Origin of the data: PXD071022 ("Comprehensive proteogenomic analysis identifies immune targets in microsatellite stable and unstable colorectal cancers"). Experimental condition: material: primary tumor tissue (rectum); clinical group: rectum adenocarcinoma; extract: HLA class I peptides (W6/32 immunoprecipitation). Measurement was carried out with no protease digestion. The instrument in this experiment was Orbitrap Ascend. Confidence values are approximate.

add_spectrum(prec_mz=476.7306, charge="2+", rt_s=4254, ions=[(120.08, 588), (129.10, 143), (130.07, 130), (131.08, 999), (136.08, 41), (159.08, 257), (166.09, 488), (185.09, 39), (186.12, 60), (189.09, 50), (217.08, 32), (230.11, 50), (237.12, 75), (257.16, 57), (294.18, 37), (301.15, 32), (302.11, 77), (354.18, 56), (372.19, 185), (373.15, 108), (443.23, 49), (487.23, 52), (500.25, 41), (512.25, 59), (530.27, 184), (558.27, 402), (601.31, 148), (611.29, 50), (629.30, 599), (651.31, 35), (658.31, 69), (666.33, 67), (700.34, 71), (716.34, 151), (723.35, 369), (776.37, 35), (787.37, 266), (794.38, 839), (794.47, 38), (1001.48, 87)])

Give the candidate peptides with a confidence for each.
SAAGKDWAF
Confidence: confident

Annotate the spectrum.
131.08 -> a2; 794.38 -> y7; 120.08 -> Imm-F; 166.09 -> y1; 723.35 -> y6; 787.37 -> b8; 159.08 -> b2; 372.19 -> internal AGKD; 716.34 -> b7; 373.15 -> internal DWA; 302.11 -> internal DW; 237.12 -> y2; 666.33 -> y5; 186.12 -> internal GK; 512.25 -> b6-H2O; 257.16 -> internal AGK; 487.23 -> internal GKDW; 230.11 -> b3; 776.37 -> y7-H2O; 301.15 -> internal GKD

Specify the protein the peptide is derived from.
Ribosome biogenesis protein SLX9 homolog (SLX9, Q9NSI2), residues 39 to 47.

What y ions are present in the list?
y1, y2, y5, y6 and y7.